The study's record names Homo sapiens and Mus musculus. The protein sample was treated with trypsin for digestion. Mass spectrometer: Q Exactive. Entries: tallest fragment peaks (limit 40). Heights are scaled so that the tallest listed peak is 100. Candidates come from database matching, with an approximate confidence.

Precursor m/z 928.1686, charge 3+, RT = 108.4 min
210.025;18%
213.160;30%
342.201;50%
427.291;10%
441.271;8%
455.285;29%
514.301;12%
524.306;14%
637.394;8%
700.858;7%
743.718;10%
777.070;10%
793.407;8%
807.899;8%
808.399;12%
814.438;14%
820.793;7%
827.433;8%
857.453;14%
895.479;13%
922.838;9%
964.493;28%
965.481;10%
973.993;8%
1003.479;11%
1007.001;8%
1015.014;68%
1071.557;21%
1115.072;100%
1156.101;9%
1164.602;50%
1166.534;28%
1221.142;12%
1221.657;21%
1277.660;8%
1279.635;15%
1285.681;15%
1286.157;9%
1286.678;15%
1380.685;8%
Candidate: VLELVSITANKNTCPGDRSAITPGGLR (90%)
Theoretical neutral mass: 2781.4807 Da; Mass error: +1.2 ppm; Share of listed intensity explained: 65%; Bonds covered: 9 of 26; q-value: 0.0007; Precursor neutral mass: 2781.484 Da
Peaks accounted for: y(10)++ (514.301), y(16)++ (807.899), y(19)++ (964.493), y(20)++ (1015.014), y(21)++ (1071.557), y(22)++ (1115.072), y(23)++ (1164.602), y(24)++ (1221.142), y(24)+++ (814.438), y(25)++ (1285.681), y(25)+++ (857.453), b(2) (213.160), b(3) (342.201), b(4) (455.285), y(23)-NH3++ (1156.101), a(4) (427.291), y(16)++ 13C (808.399)